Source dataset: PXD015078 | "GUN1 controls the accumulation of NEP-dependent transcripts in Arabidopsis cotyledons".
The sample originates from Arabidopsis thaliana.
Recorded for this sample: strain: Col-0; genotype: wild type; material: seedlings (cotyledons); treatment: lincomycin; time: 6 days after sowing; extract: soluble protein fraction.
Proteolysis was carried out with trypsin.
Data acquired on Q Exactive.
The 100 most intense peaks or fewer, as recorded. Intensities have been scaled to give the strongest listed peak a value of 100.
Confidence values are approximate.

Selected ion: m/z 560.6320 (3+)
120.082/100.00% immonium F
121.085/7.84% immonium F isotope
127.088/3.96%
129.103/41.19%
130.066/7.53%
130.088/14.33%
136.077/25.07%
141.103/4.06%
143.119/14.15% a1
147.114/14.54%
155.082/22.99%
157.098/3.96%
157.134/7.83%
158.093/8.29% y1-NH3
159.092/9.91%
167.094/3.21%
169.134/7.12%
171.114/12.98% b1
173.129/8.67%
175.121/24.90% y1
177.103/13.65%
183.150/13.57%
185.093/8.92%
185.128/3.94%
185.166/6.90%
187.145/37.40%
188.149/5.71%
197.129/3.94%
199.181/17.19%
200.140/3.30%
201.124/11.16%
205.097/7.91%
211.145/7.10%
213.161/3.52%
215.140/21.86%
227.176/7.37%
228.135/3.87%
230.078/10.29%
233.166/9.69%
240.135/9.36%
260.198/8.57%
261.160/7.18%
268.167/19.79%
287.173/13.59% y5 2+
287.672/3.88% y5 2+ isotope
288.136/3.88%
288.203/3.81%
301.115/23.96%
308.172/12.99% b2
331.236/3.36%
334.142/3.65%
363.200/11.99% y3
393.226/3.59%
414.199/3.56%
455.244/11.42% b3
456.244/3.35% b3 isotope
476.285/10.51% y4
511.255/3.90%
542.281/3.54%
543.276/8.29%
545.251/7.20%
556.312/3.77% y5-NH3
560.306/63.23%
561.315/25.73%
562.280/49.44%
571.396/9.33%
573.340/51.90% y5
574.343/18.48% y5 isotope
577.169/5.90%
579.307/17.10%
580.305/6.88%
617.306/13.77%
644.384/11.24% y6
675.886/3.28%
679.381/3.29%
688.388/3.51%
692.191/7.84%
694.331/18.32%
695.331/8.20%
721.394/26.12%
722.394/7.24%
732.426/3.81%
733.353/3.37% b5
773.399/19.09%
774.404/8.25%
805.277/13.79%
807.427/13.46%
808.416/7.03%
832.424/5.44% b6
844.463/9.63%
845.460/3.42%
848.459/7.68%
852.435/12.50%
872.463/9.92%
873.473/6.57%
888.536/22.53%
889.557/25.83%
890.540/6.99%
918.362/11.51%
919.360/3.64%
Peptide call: (cam)-LHFFMVGFAPLTSR, probability 55% or LH(cam)FFMVGFAPLTSR, probability 35%
The doubt is over which residue is modified.
Measured neutral mass: 1678.874 Da